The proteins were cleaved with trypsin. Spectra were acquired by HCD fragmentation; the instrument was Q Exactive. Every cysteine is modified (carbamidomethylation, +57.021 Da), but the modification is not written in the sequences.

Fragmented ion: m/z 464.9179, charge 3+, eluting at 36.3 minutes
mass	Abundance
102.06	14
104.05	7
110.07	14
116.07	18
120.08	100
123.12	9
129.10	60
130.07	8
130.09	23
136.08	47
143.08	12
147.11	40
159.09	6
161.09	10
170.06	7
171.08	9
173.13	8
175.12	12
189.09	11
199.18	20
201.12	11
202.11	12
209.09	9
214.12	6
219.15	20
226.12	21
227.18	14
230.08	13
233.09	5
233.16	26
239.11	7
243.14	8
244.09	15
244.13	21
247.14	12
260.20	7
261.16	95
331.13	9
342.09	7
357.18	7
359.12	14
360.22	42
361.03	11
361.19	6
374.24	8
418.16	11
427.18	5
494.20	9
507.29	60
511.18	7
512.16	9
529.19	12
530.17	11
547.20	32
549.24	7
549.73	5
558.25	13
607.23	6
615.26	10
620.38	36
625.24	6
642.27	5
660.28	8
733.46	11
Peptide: STDNELLLFVNK, 0.99
Calculated mass: 1391.7296 Da
Intensity explained: 68%
Cleavages seen: 9 of 11
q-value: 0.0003
Order not fixed by the main ion series: S1-T2, D3-N4
Fragment ions: 120.08 F immonium, 261.16 y2, 507.29 y4, 129.10 y1-H2O, 360.22 y3, 147.11 y1, 620.38 y5, 547.20 b5, 130.09 y1-NH3, 244.13 y2-NH3, 219.15 internal FV-CO, 199.18 internal LL-CO, 244.09 internal NE, 359.12 internal DNE, 102.06 E immonium, 227.18 internal LL, 230.08 internal DN, 247.14 internal FV, 529.19 b5-H2O, 733.46 y6, 189.09 b2, 530.17 b5-NH3, 418.16 b4, 161.09 a2, 171.08 b2-H2O, 243.14 y2-H2O, 374.24 internal LLF, 660.28 b6, 357.18 internal NEL, 361.19 internal FVN, 214.12 internal VN, 642.27 b6-H2O